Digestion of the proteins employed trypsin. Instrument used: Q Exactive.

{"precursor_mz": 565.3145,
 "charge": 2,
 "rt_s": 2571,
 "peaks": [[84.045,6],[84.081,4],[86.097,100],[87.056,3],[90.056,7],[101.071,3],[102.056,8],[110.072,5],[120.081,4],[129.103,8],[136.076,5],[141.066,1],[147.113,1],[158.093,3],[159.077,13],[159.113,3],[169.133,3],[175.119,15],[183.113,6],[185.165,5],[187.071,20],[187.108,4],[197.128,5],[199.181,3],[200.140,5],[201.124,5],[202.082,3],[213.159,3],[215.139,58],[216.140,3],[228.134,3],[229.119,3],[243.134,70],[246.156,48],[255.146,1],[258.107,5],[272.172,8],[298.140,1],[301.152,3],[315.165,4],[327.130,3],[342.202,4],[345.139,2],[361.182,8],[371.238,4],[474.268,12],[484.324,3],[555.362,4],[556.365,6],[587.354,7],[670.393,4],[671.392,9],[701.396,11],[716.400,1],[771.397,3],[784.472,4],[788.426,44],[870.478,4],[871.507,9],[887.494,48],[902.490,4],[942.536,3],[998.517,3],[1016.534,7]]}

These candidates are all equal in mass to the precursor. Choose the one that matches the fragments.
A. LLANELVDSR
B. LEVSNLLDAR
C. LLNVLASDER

The answer is B, LEVSNLLDAR. Count of matched b and y ions: 2 for A, 11 for B and 2 for C.

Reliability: 99%
Marked peaks:
ion	m/z
y1 +R	175.119
y2 +A	246.156
y3 +D	361.182
y4 +L	474.268
y5 +L	587.354
y6 +N	701.396
y7 +S	788.426
y8 +V	887.494
y9 +E	1016.534
b2 +LE	243.134
b3 +V	342.202
y1-NH3	158.093
y7-NH3	771.397
a2	215.139
internal DA-CO	159.077
internal VS-CO	159.113
internal DA	187.071
internal VS	187.108
internal NL-CO	200.140
internal EV-CO	201.124
internal SN	202.082
internal NL	228.134
internal EV	229.119
internal VSN	301.152
internal SNL	315.165
Imm-E-H2O	84.045
Imm-L/I	86.097
Imm-N	87.056
Imm-E	102.056
a2 iso1	216.140